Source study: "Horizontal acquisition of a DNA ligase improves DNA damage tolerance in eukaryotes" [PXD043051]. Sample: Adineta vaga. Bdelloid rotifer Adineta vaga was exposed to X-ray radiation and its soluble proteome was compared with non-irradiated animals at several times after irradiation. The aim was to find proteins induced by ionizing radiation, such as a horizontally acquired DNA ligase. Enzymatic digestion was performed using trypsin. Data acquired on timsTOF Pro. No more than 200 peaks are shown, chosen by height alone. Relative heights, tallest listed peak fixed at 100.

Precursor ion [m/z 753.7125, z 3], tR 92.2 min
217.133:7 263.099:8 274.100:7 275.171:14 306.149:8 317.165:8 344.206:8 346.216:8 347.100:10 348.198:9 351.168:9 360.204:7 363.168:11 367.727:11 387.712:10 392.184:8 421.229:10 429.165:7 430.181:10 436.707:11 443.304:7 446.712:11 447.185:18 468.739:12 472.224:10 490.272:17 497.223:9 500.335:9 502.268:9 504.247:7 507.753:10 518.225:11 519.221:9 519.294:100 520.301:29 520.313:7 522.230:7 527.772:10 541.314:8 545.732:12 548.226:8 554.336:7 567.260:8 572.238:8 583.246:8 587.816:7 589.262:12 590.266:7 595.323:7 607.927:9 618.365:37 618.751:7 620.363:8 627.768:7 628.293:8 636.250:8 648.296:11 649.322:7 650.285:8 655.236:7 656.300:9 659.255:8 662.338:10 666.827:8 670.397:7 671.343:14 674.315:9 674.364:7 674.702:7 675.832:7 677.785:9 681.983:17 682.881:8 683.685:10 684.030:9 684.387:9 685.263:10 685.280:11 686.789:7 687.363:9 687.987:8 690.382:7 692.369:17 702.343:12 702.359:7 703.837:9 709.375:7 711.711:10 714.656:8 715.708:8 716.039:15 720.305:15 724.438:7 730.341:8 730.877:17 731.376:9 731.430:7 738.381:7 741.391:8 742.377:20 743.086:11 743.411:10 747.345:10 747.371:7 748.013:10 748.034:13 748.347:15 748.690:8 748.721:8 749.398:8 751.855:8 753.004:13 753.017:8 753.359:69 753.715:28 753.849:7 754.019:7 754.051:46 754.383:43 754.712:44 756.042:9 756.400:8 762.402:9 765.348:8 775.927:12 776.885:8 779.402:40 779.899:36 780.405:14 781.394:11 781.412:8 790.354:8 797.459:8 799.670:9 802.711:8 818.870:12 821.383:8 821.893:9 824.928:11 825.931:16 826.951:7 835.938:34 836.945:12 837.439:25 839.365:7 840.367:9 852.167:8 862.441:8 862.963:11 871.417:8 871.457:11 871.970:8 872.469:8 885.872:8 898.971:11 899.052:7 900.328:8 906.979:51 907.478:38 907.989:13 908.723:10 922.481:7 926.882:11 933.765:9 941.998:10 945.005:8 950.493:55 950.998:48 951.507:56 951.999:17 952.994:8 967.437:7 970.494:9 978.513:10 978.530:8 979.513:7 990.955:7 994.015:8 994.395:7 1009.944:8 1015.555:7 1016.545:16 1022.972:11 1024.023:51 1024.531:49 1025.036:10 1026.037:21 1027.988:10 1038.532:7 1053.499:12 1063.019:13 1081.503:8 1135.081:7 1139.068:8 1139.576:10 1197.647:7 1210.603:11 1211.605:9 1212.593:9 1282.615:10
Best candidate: DPFSAALPHLTMSC(cam)IVPFAGK, 0.99
Elemental formula: C103H159N25O28S2 | Intensity explained: 41% | Backbone bonds with an ion: 13 of 20 | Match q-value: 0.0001
Fragment ions:
519.294: y5
951.507: y18^2+ 2nd isotope
950.493: y18^2+
1024.023: y19^2+
906.979: y17^2+
1024.531: y19^2+ isotope
950.998: y18^2+ isotope
754.051: prec^3+ isotope
754.712: prec^3+ 3rd isotope
754.383: prec^3+ 2nd isotope
779.402: y14^2+
907.478: y17^2+ isotope
618.365: y6
779.899: y14^2+ isotope
835.938: y15^2+
520.301: y5 isotope
753.715: prec^3+
447.185: b4
730.877: y13^2+
275.171: y3
780.405: y14^2+ 2nd isotope
748.034: prec-17^3+
589.262: b6
702.343: b7
468.739: b9^2+
518.225: b5
871.457: y16^2+
781.394: b8-18
862.963: y16-17^2+
1210.603: y11
662.338: y12^2+
978.513: y9
1025.036: y19^2+ 2nd isotope
941.998: y18-17^2+
1211.605: y11 isotope
731.376: y13^2+ isotope
502.268: y5-17
821.383: b15^2+
862.441: y16-18^2+
826.951: y15-18^2+
979.513: y9 isotope
590.266: b6 isotope
675.832: b13-18^2+